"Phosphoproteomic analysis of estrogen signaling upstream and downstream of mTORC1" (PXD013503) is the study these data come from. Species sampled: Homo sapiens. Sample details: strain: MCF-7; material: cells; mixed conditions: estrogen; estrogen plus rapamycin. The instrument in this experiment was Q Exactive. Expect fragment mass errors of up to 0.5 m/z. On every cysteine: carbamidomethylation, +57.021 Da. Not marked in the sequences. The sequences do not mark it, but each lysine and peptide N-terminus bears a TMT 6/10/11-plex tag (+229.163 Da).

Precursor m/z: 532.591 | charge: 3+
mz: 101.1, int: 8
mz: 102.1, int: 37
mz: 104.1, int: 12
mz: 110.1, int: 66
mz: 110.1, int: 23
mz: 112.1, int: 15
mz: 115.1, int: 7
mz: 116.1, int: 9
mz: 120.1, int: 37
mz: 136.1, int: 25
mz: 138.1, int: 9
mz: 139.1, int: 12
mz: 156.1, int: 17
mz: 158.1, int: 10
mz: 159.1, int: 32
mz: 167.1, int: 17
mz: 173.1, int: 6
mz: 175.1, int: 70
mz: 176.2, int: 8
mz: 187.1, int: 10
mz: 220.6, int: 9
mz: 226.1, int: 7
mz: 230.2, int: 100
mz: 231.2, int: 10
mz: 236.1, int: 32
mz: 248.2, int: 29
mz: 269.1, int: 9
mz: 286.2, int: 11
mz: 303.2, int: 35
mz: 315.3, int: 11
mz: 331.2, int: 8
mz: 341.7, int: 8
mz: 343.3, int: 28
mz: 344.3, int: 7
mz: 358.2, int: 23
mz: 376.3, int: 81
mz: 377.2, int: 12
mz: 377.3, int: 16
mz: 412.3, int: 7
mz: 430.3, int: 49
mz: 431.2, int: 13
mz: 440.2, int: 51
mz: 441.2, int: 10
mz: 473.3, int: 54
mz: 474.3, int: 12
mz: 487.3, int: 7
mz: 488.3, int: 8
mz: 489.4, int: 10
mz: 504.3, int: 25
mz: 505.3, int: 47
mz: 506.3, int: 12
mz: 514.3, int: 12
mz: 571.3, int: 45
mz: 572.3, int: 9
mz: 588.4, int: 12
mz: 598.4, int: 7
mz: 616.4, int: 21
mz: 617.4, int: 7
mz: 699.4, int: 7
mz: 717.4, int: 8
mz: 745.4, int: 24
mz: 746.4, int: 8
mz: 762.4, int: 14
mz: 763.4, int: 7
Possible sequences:
1. FFEEPEDPSNR (prob. 0.65)
2. QLTCTEEMAQR (prob. 0.20)
The evidence is split between these peptides.
What each peak is, assuming the first:
m/z 120.1: immonium F
m/z 158.1: y1-NH3
m/z 175.1: y1
m/z 358.2: y3-H2O
m/z 376.3: y3
m/z 440.2: b5 2+
m/z 473.3: y4
m/z 474.3: y4 iso1
m/z 588.4: y5
m/z 699.4: y6-H2O
m/z 717.4: y6